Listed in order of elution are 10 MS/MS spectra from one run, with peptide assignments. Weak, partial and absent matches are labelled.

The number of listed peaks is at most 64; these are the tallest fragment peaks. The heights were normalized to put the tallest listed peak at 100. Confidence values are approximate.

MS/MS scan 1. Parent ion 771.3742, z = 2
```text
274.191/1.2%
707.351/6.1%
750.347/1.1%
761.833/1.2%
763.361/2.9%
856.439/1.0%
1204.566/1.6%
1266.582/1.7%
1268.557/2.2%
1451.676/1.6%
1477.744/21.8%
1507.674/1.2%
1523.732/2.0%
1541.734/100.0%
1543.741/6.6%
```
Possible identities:
1. KFAM[+15.9949]KEM[+15.9949]GTPDVR 60%
Fragment matches: 274.191: y2 | 1204.566: b11-CH4SO | 1266.582: y11 | 1268.557: b11

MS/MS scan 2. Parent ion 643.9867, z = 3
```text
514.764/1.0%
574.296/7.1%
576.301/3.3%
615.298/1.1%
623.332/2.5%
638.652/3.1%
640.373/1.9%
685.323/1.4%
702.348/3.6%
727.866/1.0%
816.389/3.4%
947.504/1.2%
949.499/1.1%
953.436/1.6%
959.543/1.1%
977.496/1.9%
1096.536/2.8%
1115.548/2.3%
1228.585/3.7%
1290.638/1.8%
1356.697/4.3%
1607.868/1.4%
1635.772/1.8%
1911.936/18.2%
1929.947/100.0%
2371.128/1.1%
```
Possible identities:
1. LRQEIYSSHNQPSTGGR 90%
Formula: C80H128N28O28; Calculated monoisotopic mass: 1928.9453 Da; Share of listed intensity explained: 69%; Protein's organism: Homo sapiens
Fragment matches: 640.373: b5 | 685.323: y7-NH3 | 702.348: y7 | 816.389: y8 | 949.499: a8 | 977.496: b8 | 1096.536: b9-H2O | 1228.585: b10 | 1929.947: precursor

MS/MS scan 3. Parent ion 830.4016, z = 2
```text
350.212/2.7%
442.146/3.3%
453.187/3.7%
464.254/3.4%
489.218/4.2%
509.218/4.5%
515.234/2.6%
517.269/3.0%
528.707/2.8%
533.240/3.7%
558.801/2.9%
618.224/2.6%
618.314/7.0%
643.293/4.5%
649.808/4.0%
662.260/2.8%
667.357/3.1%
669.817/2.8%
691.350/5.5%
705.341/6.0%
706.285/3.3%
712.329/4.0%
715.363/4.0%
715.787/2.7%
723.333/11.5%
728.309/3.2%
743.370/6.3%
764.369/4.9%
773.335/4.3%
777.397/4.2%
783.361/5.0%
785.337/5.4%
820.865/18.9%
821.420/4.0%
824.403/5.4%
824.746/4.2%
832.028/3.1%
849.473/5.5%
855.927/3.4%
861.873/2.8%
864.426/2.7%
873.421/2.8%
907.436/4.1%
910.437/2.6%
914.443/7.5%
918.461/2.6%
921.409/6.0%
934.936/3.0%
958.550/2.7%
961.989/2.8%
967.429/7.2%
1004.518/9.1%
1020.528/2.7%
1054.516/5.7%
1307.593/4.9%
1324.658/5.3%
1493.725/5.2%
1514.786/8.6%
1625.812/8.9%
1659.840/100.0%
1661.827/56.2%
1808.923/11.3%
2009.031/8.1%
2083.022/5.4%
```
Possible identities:
1. TLM[+15.9949]M[+15.9949]FVTVSGSPTEK 90%
Formula: C71H118N16O25S2; Calculated monoisotopic mass: 1658.7895 Da; Share of listed intensity explained: 10%; Protein's organism: Homo sapiens
Fragment matches: 509.218: b4 | 618.314: y6 | 649.808: y12^2 | 691.350: b6-CH4SO | 705.341: y7 | 723.333: y13^2 | 1004.518: y10

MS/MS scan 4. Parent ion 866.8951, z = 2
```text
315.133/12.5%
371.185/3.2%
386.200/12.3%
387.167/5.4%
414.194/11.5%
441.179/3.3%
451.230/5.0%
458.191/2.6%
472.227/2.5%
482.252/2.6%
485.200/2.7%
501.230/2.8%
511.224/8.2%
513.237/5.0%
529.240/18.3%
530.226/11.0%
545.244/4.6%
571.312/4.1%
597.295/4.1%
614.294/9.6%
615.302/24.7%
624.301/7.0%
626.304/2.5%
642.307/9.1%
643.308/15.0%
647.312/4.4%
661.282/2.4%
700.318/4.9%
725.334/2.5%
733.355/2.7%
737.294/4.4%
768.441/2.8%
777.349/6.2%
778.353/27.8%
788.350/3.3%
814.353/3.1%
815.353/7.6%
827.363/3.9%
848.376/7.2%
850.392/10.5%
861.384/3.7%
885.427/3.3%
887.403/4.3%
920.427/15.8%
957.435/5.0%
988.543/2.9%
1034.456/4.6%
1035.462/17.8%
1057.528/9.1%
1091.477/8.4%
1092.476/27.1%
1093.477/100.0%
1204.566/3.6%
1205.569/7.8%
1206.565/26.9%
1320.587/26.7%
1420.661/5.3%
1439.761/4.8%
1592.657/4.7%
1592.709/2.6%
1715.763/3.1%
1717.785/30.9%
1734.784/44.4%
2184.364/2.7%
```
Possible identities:
1. AAGDVDIGDAAYYFER 90%
Formula: C77H109N19O27; Calculated monoisotopic mass: 1731.7740 Da; Share of listed intensity explained: 16%; Protein's organism: Homo sapiens
Fragment matches: 315.133: b4 | 386.200: a5 | 414.194: b5 | 451.230: y3 | 511.224: b6-H2O | 614.294: y4 | 624.301: b7-H2O | 642.307: b7 | 777.349: y5 | 814.353: b9 | 1034.456: y8 | 1091.477: y9 | 1204.566: y10

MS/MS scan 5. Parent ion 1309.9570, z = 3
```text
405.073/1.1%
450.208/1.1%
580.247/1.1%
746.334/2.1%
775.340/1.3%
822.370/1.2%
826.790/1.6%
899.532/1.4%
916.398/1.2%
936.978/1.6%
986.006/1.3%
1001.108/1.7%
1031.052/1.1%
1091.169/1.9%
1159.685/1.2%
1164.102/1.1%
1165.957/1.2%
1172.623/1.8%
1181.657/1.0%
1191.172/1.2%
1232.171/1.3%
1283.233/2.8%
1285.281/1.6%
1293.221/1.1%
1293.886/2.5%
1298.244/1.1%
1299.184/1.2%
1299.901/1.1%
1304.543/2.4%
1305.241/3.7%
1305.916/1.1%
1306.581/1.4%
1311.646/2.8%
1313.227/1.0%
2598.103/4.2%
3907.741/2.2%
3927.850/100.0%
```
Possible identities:
1. KSAVSPSTFNTSIPTNAVSVVSSVDSAQASDM[+15.9949]GGESPGSR 60%
Fragment matches: 746.334: y8 | 936.978: b19-NH3^2 | 986.006: b20-H2O^2 | 1172.623: b24-NH3^2 | 3927.850: precursor

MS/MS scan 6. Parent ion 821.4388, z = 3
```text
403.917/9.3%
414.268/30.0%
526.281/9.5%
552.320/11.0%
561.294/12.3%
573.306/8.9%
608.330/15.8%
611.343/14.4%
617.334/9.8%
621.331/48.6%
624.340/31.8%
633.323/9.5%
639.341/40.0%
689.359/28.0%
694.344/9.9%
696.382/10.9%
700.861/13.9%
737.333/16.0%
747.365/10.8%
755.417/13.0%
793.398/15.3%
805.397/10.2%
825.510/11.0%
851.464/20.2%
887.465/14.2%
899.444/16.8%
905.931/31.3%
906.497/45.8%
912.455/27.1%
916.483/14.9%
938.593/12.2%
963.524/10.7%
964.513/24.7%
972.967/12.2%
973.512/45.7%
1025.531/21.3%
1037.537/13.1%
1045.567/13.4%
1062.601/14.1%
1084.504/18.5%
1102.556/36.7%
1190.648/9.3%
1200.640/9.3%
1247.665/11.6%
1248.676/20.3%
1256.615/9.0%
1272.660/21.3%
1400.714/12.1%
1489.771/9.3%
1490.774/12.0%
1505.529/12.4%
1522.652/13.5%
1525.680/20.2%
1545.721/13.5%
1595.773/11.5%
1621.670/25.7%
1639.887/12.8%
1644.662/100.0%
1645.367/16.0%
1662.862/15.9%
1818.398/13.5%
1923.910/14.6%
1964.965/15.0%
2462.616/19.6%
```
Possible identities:
1. GPTVGGGLPGIGVQGLEGNLQM[+15.9949]PGIK 90%
Formula: C107H180N30O34S; Calculated monoisotopic mass: 2461.2999 Da; Share of listed intensity explained: 34%; Protein's organism: Homo sapiens
Fragment matches: 414.268: y4 | 608.330: y11^2 | 621.331: b8-H2O | 639.341: b8 | 689.359: y6 | 700.861: y13^2 | 906.497: b11 | 916.483: y8 | 963.524: b12 | 973.512: y9 | 1045.567: y22-H2O^2 | 1062.601: b13 | 1102.556: y10 | 1190.648: b14 | 1247.665: b15 | 1272.660: y12 | 1400.714: y13

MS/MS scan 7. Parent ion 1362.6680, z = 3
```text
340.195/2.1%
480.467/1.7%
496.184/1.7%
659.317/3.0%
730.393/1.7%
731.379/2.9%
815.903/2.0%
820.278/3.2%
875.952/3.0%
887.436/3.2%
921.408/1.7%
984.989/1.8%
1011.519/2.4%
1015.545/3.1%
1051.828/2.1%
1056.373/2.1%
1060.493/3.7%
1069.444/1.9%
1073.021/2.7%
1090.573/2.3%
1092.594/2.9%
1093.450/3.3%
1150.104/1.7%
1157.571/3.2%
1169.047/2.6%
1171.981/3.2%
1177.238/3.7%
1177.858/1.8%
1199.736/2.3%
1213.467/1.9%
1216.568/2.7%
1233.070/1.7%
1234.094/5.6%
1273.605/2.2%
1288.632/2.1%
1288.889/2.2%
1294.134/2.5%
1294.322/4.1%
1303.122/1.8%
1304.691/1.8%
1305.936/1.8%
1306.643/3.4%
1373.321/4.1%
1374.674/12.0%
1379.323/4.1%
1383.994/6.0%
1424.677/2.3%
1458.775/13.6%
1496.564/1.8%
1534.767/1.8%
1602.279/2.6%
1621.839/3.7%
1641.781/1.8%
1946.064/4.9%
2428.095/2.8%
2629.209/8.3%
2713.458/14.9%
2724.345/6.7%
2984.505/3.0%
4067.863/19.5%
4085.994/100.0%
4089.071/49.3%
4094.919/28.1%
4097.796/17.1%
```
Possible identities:
1. QQIM[+15.9949]AALNSQTAVQFQQYAAQQYPGNYEQQQILIR 60%
Fragment matches: 659.317: b6 | 1273.605: b12 | 1304.691: y10 | 1458.775: y12 | 1621.839: y13 | 4085.994: precursor

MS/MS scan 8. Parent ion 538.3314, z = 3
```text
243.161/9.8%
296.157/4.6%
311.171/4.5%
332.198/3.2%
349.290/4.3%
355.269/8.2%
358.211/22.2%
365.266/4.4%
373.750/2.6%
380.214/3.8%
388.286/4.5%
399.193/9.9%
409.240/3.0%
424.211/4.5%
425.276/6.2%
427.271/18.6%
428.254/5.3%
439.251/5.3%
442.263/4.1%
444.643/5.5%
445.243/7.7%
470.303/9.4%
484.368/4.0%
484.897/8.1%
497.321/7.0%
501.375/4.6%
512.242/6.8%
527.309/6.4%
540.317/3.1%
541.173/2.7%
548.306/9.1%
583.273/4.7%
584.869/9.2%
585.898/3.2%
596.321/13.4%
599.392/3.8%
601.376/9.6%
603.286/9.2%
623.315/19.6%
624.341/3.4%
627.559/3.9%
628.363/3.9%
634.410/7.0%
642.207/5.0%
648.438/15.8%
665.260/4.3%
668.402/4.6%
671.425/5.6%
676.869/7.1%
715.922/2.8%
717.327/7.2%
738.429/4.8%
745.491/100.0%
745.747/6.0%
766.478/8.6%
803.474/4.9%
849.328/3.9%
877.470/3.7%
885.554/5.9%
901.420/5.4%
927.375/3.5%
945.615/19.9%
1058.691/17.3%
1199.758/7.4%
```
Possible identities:
1. EALLQISIPFLLKK 90%
Formula: C78H133N17O19; Calculated monoisotopic mass: 1611.9964 Da; Share of listed intensity explained: 43%; Protein's organism: Homo sapiens
Fragment matches: 296.157: b3-H2O | 355.269: int. LLK | 358.211: int. IPF | 388.286: y3 | 409.240: b4-H2O | 442.263: int. LQIS | 445.243: int. SIPF | 501.375: y4 | 584.869: y10-H2O^2 | 599.392: int. PFLLK | 648.438: y5 | 668.402: b6 | 745.491: y6 | 945.615: y8 | 1058.691: y9

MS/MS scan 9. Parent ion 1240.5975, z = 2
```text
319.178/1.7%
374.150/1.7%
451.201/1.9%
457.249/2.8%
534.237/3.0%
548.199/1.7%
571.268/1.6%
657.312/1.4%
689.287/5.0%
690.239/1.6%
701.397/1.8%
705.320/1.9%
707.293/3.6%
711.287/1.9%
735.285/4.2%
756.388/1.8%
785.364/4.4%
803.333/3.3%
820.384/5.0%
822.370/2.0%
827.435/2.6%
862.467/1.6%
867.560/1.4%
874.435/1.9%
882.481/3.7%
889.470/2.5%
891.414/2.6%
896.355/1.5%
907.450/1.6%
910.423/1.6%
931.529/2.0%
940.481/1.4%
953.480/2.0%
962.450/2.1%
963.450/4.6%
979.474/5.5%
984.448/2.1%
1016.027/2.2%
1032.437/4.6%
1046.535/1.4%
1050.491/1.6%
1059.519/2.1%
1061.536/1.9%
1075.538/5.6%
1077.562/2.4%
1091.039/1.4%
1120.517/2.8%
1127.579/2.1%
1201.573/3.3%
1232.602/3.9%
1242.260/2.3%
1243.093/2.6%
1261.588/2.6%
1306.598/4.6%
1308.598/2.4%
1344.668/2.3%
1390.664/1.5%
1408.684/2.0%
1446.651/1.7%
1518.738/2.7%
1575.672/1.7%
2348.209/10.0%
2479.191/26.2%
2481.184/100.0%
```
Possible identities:
1. YNTAADALAALVDAAASAPQM[+15.9949]DVSK 90%
Formula: C105H170N28O39S; Calculated monoisotopic mass: 2479.1901 Da; Share of listed intensity explained: 13%; Protein's organism: Homo sapiens
Fragment matches: 689.287: b7-H2O | 705.320: y6-H2O | 707.293: b7 | 756.388: y7-CH4SO | 820.384: b8 | 891.414: b9 | 962.450: b10 | 1075.538: b11 | 1120.517: y11 | 1306.598: y13 | 1518.738: y15

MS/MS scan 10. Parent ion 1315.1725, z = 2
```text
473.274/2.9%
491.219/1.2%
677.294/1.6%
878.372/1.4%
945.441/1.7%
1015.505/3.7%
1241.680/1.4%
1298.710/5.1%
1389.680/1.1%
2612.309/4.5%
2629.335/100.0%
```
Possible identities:
1. SM[+15.9949]GGAVSAAELLEVGILDEQAVQGLR 60%
Fragment matches: 473.274: y4 | 677.294: b8 | 1015.505: y9 | 1241.680: y11 | 1298.710: y12 | 2629.335: precursor

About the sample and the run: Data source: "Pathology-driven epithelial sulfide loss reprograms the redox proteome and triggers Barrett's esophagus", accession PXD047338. The sample analysed here came from Homo sapiens. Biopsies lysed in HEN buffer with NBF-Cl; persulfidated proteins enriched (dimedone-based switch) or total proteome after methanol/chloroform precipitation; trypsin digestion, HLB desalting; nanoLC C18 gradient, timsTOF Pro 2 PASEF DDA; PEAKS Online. Experimental condition: material: esophageal biopsy. Protein cleavage by trypsin. Instrument: timsTOF Pro 2.